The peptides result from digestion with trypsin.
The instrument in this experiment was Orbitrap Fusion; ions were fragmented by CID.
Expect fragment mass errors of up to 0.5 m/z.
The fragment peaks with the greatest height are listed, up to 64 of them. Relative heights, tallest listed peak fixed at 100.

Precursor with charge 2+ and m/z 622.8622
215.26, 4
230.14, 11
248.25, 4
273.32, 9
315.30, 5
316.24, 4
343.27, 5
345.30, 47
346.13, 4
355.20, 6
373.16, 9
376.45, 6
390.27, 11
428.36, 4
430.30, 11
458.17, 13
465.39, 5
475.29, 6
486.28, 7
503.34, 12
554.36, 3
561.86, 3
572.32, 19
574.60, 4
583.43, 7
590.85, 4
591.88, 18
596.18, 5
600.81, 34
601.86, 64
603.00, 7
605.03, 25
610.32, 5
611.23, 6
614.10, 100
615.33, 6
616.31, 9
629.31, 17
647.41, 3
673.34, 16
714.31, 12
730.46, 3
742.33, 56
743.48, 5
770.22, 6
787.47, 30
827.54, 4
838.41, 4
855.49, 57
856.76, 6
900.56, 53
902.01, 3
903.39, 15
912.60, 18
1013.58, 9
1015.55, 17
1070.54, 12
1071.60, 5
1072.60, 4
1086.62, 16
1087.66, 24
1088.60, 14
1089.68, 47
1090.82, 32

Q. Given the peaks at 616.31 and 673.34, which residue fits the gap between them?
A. It works out to 57.03, which fits glycine (G) (residue mass 57.02).

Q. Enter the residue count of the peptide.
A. Its length is 10 residues.

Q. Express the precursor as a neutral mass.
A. Taking the proton mass 1.00728 off the m/z and then multiplying by 2 gives 1243.710 Da.

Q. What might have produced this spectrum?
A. [+229.1629]-DINGLLGTGR
How sure: very strong, 99%
Could also be: none

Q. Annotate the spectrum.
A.
390.27	y4
503.34	y5 +L
616.31	y6 +L
673.34	y7 +G
787.47	y8 +N
900.56	y9 +I
345.30	b1 +[+229.1629]-D
458.17	b2 +I
572.32	b3 +N
629.31	b4 +G
742.33	b5 +L
855.49	b6 +L
912.60	b7 +G
1013.58	b8 +T
1070.54	b9 +G
373.16	y4-NH3
486.28	y5-NH3
554.36	b3-H2O
611.23	b4-H2O
838.41	b6-NH3
430.30	a2
827.54	a6
614.10	prec-H2O 2+
743.48	b5 isotope
1071.60	b9 isotope

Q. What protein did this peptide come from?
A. Malic enzyme (PAPYR_8487, A0ABQ8UD51), residues 268 to 277.

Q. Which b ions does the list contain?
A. b1, b2, b3, b4, b5, b6, b7, b8 and b9.

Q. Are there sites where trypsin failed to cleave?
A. None were missed.